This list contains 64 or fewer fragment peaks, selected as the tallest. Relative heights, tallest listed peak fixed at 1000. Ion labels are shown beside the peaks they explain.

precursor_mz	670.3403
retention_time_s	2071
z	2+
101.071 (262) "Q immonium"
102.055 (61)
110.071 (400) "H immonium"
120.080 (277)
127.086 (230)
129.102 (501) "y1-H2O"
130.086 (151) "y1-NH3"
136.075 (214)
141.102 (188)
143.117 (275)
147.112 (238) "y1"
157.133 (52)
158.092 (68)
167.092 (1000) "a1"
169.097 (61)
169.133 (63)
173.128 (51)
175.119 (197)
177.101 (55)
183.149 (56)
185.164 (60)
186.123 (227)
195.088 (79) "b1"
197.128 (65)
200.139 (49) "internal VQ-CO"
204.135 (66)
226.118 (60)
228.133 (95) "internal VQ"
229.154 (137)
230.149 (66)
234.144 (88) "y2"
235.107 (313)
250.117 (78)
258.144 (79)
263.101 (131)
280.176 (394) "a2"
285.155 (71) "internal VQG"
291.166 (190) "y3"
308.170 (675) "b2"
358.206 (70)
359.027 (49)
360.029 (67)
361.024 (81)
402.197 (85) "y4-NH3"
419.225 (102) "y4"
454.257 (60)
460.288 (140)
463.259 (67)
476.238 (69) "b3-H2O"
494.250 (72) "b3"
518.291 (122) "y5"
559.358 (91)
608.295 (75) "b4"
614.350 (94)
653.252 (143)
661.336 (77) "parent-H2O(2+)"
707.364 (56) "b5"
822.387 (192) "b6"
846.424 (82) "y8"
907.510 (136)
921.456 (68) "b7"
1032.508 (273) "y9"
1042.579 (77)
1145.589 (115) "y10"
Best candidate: (+57.02)-HLWNVDVQGSK
Confidence in the match: 60%
Could also be: H(+57.02)LWNVDVQGSK (30%)
The site of the modification is ambiguous.
Measured neutral mass: 1338.666 Da

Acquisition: Sample conditions: material: liver. The digesting enzyme was trypsin. Precursors were fragmented using HCD.